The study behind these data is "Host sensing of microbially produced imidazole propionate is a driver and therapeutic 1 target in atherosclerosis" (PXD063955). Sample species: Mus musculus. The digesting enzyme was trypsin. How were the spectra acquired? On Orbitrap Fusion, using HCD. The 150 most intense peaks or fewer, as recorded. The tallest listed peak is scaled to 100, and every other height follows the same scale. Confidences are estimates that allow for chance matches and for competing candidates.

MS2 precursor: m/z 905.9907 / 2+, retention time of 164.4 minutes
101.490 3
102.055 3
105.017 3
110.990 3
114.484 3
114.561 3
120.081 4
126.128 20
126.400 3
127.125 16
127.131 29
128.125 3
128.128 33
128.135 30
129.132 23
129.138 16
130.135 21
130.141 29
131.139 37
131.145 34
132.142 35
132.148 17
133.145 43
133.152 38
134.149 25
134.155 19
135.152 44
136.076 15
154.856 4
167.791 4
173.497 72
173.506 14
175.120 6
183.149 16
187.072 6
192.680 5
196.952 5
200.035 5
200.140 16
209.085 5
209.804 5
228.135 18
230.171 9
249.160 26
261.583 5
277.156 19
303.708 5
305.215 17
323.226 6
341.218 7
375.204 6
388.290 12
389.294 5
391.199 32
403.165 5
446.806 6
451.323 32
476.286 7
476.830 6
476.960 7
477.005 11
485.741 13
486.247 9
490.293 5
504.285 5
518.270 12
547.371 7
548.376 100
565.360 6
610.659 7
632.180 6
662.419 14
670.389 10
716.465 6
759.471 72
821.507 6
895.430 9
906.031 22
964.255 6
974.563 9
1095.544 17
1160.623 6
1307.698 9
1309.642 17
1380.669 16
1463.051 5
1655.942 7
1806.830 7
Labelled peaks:
451.323: y1 +K(+304.21)
548.376: y2 +P
662.419: y3 +N
759.471: y4 +P
974.563: y6 +SQ
1160.623: y8 +GE
1307.698: y9 +F
277.156: b2 +YL
391.199: b3 +N
504.285: b4 +I
249.160: a2
476.286: a4
187.072: int(GE)
200.140: int(LN-CO)
228.135: int(LN)
341.218: int(LNI)
375.204: int(NIF)
102.055: immonium E
120.081: immonium F
136.076: immonium Y
305.215: intact tag
126.128: reporter ion
127.125: reporter ion
127.131: reporter ion
128.125: reporter ion
128.128: reporter ion
128.135: reporter ion
129.132: reporter ion
129.138: reporter ion
130.135: reporter ion
130.141: reporter ion
131.139: reporter ion
131.145: reporter ion
132.142: reporter ion
132.148: reporter ion
133.145: reporter ion
133.152: reporter ion
134.149: reporter ion
134.155: reporter ion
135.152: reporter ion
Best candidate: YLNIFGESQPNPK(+304.21) - 99%
Mods: a TMTpro tag on K13
Protein: Electrogenic aspartate/glutamate antiporter SLC25A13, mitochondrial (Slc25a13, Q9QXX4)
Position in protein: 44-56
Species: Mus musculus
Neutral mass: 1809.967 Da
Order not shown by the fragments: Y1-L2, G6-E7, S8-Q9